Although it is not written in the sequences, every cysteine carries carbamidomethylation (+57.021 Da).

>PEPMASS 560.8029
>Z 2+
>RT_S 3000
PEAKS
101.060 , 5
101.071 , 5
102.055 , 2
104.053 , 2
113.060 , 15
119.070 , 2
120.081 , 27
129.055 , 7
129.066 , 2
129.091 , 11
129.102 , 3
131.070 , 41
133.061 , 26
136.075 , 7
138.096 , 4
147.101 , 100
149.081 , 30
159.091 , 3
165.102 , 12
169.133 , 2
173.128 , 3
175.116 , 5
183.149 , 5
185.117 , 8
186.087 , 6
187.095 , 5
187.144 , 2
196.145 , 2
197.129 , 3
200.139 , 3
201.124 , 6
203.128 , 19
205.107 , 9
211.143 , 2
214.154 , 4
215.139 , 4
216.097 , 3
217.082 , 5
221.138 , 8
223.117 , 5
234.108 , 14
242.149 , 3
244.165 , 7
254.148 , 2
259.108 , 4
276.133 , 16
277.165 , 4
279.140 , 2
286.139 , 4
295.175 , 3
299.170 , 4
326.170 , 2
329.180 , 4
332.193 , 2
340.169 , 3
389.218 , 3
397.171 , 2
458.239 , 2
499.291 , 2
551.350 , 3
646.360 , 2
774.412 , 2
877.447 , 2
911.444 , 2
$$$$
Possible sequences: {"FQLSLGQLTN": "99%"}
Modified residues: none | Chemical formula: C50H81N13O16 | Intensity explained: 23% | Neutral mass: 1119.591 Da | Specificity: one end was not made by the enzyme | Order not shown by the fragments: F1-Q2, S4-G6
Fragment annotation: 101.071 = immonium Q, 120.081 = immonium F, 133.061 = y1, 216.097 = y2-H2O, 217.082 = y2-NH3, 234.108 = y2, 259.108 = b2-NH3, 276.133 = b2, 299.170 = internal LGQ, 329.180 = y3-H2O, 389.218 = b3, 458.239 = b4-H2O, 646.360 = b6, 774.412 = b7

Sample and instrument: The digesting enzyme was trypsin. MS instrument: Q Exactive HF | fragmentation: HCD.